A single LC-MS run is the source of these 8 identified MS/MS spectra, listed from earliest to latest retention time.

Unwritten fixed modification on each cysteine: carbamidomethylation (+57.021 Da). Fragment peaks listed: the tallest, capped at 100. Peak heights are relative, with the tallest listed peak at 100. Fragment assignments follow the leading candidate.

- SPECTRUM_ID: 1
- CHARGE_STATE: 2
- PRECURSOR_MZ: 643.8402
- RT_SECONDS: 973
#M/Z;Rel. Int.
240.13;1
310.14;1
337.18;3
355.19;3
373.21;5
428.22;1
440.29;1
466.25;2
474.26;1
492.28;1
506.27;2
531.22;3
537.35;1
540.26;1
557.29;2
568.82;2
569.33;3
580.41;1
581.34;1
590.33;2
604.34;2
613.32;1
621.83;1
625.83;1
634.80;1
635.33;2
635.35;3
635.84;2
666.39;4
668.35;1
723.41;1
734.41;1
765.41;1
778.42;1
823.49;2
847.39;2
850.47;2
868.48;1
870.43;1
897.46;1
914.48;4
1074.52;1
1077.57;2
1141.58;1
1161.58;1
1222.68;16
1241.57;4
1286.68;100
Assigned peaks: 355.19 is y3-H2O, 373.21 is y3, 440.29 is b4, 474.26 is y4, 506.27 is b9^2+, 537.35 is b5, 557.29 is y5-CH4SO, 635.33 is precursor-NH3^2+, 666.39 is b6, 847.39 is y7, 850.47 is b8-CH4SO, 897.46 is b8-NH3, 914.48 is b8, 1074.52 is y9, 1286.68 is precursor
Proposed peptide: VLARPEM(ox)TPEK - fairly confident, 90%
Matched intensity: 66%; Bond coverage: 7 of 10; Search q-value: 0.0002

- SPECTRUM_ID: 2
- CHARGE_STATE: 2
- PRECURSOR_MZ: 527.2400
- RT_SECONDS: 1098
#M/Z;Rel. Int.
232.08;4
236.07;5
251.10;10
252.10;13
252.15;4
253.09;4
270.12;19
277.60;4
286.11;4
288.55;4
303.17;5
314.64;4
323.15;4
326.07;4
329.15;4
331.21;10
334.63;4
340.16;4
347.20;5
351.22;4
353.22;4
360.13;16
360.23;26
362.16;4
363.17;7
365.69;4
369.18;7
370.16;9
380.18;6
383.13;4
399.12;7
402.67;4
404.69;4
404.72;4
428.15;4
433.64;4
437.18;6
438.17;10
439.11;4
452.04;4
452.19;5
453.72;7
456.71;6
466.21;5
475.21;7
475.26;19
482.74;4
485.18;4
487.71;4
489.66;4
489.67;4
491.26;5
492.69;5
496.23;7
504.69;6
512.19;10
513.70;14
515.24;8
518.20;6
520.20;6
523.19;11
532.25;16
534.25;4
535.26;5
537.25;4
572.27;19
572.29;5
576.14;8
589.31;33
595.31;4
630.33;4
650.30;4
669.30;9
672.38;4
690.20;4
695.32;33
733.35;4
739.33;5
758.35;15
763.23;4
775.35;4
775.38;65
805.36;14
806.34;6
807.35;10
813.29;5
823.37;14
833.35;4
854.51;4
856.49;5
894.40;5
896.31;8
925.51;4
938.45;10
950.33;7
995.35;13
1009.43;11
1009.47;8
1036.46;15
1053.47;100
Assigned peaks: 251.10 is a2, 360.23 is y3, 402.67 is b6-H2O^2+, 437.18 is a3, 475.26 is y4, 572.27 is y5-NH3, 589.31 is y5, 758.35 is y6-NH3, 775.38 is y6, 938.45 is y7, 1053.47 is precursor
Proposed peptide: DYWNDKGR - confident, 99%
Matched intensity: 34%; Bond coverage: 5 of 7; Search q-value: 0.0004

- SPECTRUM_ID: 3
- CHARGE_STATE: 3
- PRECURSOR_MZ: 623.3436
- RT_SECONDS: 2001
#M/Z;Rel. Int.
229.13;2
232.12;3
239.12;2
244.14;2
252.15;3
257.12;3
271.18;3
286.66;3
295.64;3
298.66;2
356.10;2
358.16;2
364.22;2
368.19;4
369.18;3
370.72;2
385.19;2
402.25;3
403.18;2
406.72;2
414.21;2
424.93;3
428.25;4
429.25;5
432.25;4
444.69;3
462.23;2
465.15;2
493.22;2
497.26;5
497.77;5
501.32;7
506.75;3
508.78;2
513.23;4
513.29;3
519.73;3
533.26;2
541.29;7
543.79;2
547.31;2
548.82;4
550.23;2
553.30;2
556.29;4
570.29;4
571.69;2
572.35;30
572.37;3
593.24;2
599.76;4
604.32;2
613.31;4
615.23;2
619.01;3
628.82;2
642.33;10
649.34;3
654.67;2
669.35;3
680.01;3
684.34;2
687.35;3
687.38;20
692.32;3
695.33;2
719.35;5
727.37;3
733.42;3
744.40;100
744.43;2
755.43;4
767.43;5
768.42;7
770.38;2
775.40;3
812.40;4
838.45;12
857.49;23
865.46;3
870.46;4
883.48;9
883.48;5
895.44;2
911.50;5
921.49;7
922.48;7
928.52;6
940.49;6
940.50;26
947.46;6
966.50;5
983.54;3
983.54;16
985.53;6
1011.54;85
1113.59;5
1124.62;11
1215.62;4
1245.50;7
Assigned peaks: 257.12 is GAGA internal, 271.18 is y2-NH3, 402.25 is y3, 406.72 is b8^2+, 429.25 is y8^2+, 462.23 is b10-NH3^2+, 497.26 is b11-H2O^2+, 497.77 is b11-NH3^2+, 501.32 is y4, 513.29 is a5, 541.29 is b5, 572.35 is y5, 642.33 is b6, 687.38 is y6, 727.37 is y7-NH3, 744.40 is y7, 755.43 is b7, 838.45 is b18-H2O^2+, 857.49 is y8, 865.46 is b9-H2O, 870.46 is y18^2+, 883.48 is b9, 911.50 is y9-NH3, 922.48 is b10-H2O, 928.52 is y9, 940.50 is b10, 983.54 is a11, 985.53 is y10, 1011.54 is b11, 1113.59 is y12, 1124.62 is b12
Proposed peptide: KAFGHTIGAGAIGDAVNIR - confident, 99%
Matched intensity: 66%; Bond coverage: 13 of 18; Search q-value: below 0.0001

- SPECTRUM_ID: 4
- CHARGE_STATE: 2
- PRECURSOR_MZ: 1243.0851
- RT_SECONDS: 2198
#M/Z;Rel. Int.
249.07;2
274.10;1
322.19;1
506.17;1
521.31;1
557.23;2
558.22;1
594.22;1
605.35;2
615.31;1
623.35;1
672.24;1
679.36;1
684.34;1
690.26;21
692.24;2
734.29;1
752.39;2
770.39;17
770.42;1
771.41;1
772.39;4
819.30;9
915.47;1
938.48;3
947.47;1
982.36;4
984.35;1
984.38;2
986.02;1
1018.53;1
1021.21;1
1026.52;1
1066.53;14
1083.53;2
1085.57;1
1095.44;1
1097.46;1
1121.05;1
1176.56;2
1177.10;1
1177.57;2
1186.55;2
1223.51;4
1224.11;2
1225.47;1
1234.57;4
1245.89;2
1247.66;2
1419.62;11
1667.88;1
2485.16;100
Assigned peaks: 249.07 is y2, 274.10 is SAD internal, 322.19 is b3, 506.17 is y5, 605.35 is b6-H2O, 623.35 is b6, 672.24 is y7-H2O, 690.26 is y7, 752.39 is b14^2+, 770.39 is b7, 819.30 is y8, 938.48 is b9, 982.36 is y9, 1066.53 is b10, 1083.53 is b20^2+, 1095.44 is y10, 1176.56 is b22^2+, 1223.51 is y11, 1234.57 is precursor-NH3^2+, 1419.62 is y13, 2485.16 is precursor
Proposed peptide: HAISTIM(ox)PAQPVQLYEPSADADD - confident, 99%
Matched intensity: 81%; Bond coverage: 14 of 22; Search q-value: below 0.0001

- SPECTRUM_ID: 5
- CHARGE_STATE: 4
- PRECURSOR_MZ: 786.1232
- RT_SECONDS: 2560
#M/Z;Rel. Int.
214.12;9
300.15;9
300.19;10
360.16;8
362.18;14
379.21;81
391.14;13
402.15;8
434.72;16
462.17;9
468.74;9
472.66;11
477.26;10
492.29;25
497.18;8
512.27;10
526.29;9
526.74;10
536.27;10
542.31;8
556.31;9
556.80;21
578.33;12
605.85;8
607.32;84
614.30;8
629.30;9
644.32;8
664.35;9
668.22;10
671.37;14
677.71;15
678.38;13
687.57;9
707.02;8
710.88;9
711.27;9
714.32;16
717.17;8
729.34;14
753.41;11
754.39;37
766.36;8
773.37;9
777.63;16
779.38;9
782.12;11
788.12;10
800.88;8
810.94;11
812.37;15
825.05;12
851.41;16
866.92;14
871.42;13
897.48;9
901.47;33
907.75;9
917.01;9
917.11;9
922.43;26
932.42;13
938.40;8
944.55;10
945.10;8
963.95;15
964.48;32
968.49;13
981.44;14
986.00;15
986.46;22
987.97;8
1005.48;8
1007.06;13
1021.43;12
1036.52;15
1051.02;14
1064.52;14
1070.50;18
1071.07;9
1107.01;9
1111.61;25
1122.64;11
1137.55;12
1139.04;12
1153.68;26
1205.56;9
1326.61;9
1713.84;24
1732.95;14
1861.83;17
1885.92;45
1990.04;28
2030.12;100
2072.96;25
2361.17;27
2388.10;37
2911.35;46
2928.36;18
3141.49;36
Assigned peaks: 214.12 is b3, 362.18 is y3-NH3, 379.21 is y3, 434.72 is y7^2+, 492.29 is y4, 526.74 is y9-H2O^2+, 607.32 is y5, 629.30 is b12^2+, 754.39 is y6, 851.41 is y7-NH3, 986.00 is b18^2+, 1036.52 is b19^2+, 1070.50 is y9, 1137.55 is b21^2+, 2388.10 is b22, 2911.35 is y25-NH3, 2928.36 is y25, 3141.49 is precursor
Proposed peptide: GGVVNAFDREPDRWLGNSTSDNFDLFGR - fairly confident, 90%
Matched intensity: 30%; Bond coverage: 9 of 27; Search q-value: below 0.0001

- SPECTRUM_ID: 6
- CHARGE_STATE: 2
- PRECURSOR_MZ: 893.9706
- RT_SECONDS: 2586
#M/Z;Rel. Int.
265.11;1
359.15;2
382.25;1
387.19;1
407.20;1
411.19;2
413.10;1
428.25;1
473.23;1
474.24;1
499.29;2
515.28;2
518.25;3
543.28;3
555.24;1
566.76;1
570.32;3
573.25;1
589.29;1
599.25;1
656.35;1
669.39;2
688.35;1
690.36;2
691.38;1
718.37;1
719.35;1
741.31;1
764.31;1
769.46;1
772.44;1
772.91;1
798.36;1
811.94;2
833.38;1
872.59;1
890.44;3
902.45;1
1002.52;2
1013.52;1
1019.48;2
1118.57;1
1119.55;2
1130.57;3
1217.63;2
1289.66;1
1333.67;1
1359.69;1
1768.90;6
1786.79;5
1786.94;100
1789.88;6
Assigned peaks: 428.25 is b4, 499.29 is b5, 570.32 is b6, 669.39 is b7, 690.36 is y6, 890.44 is y8, 1019.48 is y9, 1118.57 is y10, 1217.63 is y11, 1359.69 is y13, 1786.94 is precursor
Proposed peptide: KAVEAAVVEEAAAMLER - fairly confident, 90%
Matched intensity: 63%; Bond coverage: 7 of 16; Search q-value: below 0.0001
Likely co-fragmented peptide: ALSDVGLEVELAAEDVR (2+, m/z 893.46): 387.19 is b4, 543.28 is b6, 589.29 is y5, 1013.52 is b10, 1130.57 is y10

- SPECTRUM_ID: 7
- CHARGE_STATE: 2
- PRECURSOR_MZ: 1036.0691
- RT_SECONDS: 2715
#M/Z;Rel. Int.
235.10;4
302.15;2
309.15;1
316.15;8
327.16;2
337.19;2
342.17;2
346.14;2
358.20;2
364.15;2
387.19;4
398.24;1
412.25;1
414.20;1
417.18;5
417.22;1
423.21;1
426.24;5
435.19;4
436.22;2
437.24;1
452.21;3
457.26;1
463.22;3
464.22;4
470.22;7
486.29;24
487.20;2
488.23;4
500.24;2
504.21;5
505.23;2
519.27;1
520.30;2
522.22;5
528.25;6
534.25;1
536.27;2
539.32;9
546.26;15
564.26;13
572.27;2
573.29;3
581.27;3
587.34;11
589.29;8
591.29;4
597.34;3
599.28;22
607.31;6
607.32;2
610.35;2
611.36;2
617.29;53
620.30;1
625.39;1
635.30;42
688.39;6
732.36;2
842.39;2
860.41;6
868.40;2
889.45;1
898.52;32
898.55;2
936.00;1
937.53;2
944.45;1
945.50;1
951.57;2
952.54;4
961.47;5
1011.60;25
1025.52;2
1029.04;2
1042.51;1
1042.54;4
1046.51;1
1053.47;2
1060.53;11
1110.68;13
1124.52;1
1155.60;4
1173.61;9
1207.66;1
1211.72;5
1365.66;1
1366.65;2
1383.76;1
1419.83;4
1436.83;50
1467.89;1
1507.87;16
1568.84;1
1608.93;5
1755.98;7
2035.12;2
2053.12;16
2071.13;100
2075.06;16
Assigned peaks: 309.15 is PQT-H2O internal, 316.15 is b3, 327.16 is PQT internal, 346.14 is DFT-H2O internal, 364.15 is DFT internal, 417.22 is FTAP internal, 426.24 is PQTV internal, 435.19 is DFTA internal, 463.22 is b4, 486.29 is y4, 536.27 is a5, 539.32 is PQTVL internal, 546.26 is b5-H2O, 564.26 is b5, 587.34 is y5, 607.31 is a6, 617.29 is b6-H2O, 635.30 is b6, 688.39 is y6, 732.36 is b7, 860.41 is b8, 898.52 is y8, 936.00 is y17^2+, 961.47 is b9, 1011.60 is y9, 1042.51 is b10-H2O, 1060.53 is b10, 1110.68 is y10, 1155.60 is b11-H2O, 1173.61 is b11, 1211.72 is y11, 1383.76 is b13, 1419.83 is y13-NH3, 1436.83 is y13, 1507.87 is y14, 1568.84 is b15-NH3, 1608.93 is y15, 1755.98 is y16, 2071.13 is precursor
Proposed peptide: SLDFTAPQTVLPLTTPELK - confident, 99%
Matched intensity: 72%; Bond coverage: 13 of 18; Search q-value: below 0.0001

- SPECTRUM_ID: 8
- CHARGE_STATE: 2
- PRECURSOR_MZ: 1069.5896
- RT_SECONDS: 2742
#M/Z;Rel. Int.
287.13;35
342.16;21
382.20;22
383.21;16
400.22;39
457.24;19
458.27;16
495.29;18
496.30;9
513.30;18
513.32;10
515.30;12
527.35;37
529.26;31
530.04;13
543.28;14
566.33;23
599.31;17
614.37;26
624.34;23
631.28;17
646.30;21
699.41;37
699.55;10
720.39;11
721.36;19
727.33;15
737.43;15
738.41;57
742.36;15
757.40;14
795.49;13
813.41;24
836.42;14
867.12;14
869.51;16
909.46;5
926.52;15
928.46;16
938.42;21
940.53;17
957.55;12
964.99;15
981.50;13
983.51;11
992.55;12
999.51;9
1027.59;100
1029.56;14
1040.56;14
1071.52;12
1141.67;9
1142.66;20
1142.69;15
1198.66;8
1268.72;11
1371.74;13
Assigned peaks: 287.13 is b3, 400.22 is b4, 495.29 is b5-H2O, 513.30 is b5, 527.35 is y5, 624.34 is b6-H2O, 699.41 is y7, 737.43 is b7-H2O, 738.41 is b7-NH3, 869.51 is y9, 909.46 is b9-H2O, 926.52 is y10, 981.50 is b10-NH3, 1027.59 is y11, 1268.72 is y14
Proposed peptide: ANTLIELDGALTGAVGDPILGK - fairly confident, 90%
Matched intensity: 40%; Bond coverage: 9 of 21; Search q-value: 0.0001

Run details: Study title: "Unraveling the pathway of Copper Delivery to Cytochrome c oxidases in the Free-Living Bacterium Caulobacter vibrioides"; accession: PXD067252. Taxonomy: Caulobacter vibrioides NA1000. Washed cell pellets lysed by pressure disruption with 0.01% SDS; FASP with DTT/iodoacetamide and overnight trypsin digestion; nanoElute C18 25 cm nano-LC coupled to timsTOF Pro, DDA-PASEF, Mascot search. Sample details: strain: NA1000; material: whole cells. Enzyme used for proteolysis: trypsin. The experiment used timsTOF Pro as its mass spectrometer.